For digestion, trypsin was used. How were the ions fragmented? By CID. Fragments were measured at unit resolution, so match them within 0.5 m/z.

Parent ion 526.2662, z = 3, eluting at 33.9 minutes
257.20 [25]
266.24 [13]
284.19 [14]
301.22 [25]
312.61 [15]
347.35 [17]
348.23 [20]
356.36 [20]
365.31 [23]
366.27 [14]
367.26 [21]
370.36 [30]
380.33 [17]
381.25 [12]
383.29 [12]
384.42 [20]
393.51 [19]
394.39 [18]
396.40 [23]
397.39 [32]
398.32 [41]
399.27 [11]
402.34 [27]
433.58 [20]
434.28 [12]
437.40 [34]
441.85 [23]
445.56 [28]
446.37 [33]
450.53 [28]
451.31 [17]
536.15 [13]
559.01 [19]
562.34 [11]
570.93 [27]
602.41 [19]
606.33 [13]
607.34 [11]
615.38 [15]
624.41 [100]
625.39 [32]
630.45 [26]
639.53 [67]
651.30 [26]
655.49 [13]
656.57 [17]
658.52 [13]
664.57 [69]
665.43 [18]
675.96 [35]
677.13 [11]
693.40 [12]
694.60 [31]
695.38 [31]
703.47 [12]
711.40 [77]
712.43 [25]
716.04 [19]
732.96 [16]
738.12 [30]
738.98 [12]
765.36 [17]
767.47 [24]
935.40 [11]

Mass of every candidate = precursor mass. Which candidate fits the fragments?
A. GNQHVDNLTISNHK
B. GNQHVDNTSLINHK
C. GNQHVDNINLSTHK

Candidate B: GNQHVDNTSLINHK. How many b and y ions match? 11 for A, 16 for B and 10 for C.

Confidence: confident
Fragment matches: 284.19 = y2, 398.32 = y3, 624.41 = y5, 711.40 = y6, 570.93 = y10^2, 639.53 = y11^2, 703.47 = y12^2, 651.30 = b6, 765.36 = b7, 383.29 = b7^2, 716.04 = b13^2, 693.40 = y6-H2O, 935.40 = b9-H2O, 399.27 = y3 M+1, 625.39 = y5 M+1, 712.43 = y6 M+1